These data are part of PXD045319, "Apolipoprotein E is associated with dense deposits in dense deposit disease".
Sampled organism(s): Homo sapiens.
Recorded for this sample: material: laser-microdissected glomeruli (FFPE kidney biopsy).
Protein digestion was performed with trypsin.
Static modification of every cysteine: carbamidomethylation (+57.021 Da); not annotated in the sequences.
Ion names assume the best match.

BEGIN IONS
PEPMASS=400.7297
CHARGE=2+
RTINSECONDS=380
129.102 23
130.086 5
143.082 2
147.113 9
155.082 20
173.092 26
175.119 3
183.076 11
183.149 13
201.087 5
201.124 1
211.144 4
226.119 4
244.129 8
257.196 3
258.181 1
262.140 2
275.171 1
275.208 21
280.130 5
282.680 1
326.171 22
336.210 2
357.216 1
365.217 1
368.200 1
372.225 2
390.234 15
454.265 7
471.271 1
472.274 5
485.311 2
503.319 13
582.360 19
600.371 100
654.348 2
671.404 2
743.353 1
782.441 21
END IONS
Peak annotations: y1 147.113 | y2 275.208 | y3 390.234 | y4 503.319 | y5 600.371 | y6 671.404 | y6²⁺ 336.210 | b2 201.087 | b6 654.348 | y1-H2O 129.102 | y1-NH3 130.086 | y2-H2O 257.196 | y2-NH3 258.181 | y3-H2O 372.225 | y4-H2O 485.311 | y5-H2O 582.360 | b2-H2O 183.076 | b3-H2O 280.130 | a2 173.092 | int(PI-CO) 183.149 | int(PI) 211.144 | int(DK) 244.129 | int(PID) 326.171 | int(IDK) 357.216 | int(PIDK) 454.265
Leading candidate: EAPIDKK (confidence 99%)
Mods: none | Chemical formula: C35H61N9O12 | Precursor error: +1.1 ppm | Matched intensity: 83% | Bonds covered: 6 of 6 | Neutral mass: 799.445 Da | Residues whose order the peaks leave open: none